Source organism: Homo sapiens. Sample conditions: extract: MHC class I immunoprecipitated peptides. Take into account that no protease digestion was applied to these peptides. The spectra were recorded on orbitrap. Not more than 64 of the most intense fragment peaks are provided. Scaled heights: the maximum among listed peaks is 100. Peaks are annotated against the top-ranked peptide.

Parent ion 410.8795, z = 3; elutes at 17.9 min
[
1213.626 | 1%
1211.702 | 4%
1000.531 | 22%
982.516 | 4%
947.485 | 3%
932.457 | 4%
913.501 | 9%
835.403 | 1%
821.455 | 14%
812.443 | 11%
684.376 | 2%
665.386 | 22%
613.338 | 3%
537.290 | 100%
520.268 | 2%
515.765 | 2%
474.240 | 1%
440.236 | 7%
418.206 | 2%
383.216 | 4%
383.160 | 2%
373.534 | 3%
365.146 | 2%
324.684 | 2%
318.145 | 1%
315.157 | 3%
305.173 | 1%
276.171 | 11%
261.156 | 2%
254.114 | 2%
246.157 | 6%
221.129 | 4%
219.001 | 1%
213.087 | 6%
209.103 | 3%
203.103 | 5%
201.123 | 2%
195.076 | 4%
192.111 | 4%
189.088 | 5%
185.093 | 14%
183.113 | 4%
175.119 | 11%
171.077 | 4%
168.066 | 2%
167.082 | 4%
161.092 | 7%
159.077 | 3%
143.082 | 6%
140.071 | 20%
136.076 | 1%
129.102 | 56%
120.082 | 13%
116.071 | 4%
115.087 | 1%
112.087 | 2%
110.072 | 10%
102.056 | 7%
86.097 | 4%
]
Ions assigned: y1 at 175.119; y2 at 246.157; y3 at 383.216; y3++ at 192.111; y4 at 440.236; y5 at 537.290; y6 at 665.386; y8 at 913.501; y8+++ at 305.173; y9 at 1000.531; y5-NH3 at 520.268; y6-NH3++ at 324.684; y9-H2O at 982.516; b2-H2O at 213.087; a1 at 102.056; a2 at 203.103; internal TS-CO at 161.092; internal TS-H2O at 171.077; internal TS at 189.088; internal HA at 209.103; internal FK at 276.171; Imm-H at 110.072; Imm-R-NH3 at 112.087; Imm-F at 120.082
Proposed sequence: ETSTFKPGHAR - 0.99
Monoisotopic mass: 1229.6153 Da | Share of listed intensity explained: 58% | Source protein: Pleckstrin homology domain-containing family M member 3 (PLEKHM3, Q6ZWE6) | Residues: 139-149 | Protein's organism: Homo sapiens | Measured neutral mass: 1229.617 Da